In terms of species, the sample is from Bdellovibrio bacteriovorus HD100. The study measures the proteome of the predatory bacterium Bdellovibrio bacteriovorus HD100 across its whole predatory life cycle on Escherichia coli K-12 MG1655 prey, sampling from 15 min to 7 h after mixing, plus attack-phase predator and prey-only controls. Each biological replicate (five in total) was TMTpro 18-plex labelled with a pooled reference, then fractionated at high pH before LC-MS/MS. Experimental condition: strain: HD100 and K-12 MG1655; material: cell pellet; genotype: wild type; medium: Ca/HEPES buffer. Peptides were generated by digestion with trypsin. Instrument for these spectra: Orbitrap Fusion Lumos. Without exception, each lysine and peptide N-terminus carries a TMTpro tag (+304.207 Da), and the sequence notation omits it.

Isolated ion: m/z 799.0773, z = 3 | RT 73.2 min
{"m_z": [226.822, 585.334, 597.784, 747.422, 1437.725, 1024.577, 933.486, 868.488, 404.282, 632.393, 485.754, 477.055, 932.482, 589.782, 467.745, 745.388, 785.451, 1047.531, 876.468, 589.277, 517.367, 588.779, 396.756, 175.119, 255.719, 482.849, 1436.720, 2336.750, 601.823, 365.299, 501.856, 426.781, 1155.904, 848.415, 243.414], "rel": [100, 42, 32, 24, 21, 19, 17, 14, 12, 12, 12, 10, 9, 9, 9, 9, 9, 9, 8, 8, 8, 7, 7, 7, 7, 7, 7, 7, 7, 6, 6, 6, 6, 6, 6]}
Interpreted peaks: 175.119 = y1 +R, 585.334 = y5, 785.451 = y7 +TV, 932.482 = y8 +M[+15.9949], 404.282 = b1 +V, 517.367 = b2 +I, 632.393 = b3 +D, 747.422 = b4 +D, 876.468 = b5 +E, 933.486 = b6 +G, 1047.531 = b7 +N, 868.488 = y8-CH4SO, 1024.577 = y10-CH4SO
Top hit: VIDDEGNM[+15.9949]LGVM[+15.9949]TVPEALR [0.99]
PTMs: oxidation on M8 and oxidation on M12
Calculated monoisotopic mass: 2394.2095 Da
Error: +0.2 ppm
Share of listed intensity explained: 39%
Bond coverage: 11 of 18
From protein: Translation initiation factor IF-3 (infC, A0A1Z3N990)
Organism: Bdellovibrio bacteriovorus
Order not fixed by the main ion series: M8-V11, T13-V14, P15-L18